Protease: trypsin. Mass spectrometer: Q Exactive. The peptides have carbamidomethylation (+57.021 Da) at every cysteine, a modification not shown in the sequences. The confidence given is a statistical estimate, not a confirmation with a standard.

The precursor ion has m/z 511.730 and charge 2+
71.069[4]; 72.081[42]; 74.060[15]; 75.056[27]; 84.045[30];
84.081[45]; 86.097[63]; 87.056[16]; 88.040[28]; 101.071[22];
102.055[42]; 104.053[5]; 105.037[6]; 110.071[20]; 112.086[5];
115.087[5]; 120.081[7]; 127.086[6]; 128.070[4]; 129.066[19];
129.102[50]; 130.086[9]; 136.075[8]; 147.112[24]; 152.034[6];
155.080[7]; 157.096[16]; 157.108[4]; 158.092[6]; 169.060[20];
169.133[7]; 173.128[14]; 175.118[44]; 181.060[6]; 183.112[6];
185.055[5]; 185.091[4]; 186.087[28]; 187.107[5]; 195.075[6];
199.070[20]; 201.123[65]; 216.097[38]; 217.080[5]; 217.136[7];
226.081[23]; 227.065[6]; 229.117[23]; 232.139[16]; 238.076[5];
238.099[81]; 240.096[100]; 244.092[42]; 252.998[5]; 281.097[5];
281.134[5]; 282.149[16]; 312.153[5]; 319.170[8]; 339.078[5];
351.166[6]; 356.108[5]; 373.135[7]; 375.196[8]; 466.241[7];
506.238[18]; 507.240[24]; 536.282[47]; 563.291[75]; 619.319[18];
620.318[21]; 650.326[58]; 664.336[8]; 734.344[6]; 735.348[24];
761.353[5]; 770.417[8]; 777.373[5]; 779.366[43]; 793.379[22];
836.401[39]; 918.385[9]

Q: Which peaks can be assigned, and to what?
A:
y1 +R	175.118
y2 +G	232.139
y3 +S	319.170
y4 +F	466.241
y5 +P	563.291
y5 2+	282.149
y6 +S	650.326
y7 +E	779.366
b2 +NE	244.092
b3 +E	373.135
y1-H2O	157.108
y1-NH3	158.092
y7-H2O	761.353
b2-H2O	226.081
b2-NH3	227.065
b3-NH3	356.108
a1	87.056
a2	216.097
immonium E-H2O	84.045
immonium E	102.055
immonium R-NH3	112.086
immonium F	120.081

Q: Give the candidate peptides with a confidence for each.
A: NEESPFSGR [0.99]